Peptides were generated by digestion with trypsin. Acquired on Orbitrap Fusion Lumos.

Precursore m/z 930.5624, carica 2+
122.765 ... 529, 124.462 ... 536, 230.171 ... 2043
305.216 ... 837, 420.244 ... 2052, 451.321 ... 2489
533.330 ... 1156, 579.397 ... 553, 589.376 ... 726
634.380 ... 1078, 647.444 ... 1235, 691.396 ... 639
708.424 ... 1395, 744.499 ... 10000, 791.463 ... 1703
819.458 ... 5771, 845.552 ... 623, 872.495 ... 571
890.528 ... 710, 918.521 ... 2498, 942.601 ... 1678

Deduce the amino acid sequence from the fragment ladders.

Neutral precursor mass: 1859.110 Da, from m/z 930.5624 at charge 2+.

y ladder (C-terminus first), start = water + proton (19.018):
y1 451.321: +432.303 = K(+304.21)
y3 647.444: +196.123 = possibly P + V (order not shown)
y4 744.499: +97.055 = P
y5 845.552: +101.053 = T
y6 942.601: +97.049 = P
Remaining mass between the last y ion and MH+: 917.52 = residues left unassigned

b ions in order from the N-terminus, measured from a proton (1.007):
b1 420.244: +419.237 = D with the terminal +304.21
b2 533.330: +113.086 = L/I
b3 634.380: +101.050 = T
b4 691.396: +57.016 = G
b5 819.458: +128.062 = Q
b6 918.521: +99.063 = V

These steps get as far as [TMTpro]-DLTGQVPTP[gap 196.123]K[TMTpro], leaving the gaps open. I and L are not distinguished.

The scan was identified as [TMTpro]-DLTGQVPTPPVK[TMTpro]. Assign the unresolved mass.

196.123: PV, 196.121 by calculation
Peptide mass: 1859.101 Da (calculated).

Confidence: 0.99
Peaks accounted for:
305.22 → intact tag
420.24 → b1
451.32 → y1
533.33 → b2
634.38 → b3
647.44 → y3
691.40 → b4
744.50 → y4
791.46 → a5
819.46 → b5
845.55 → y5
890.53 → a6
918.52 → b6
942.60 → y6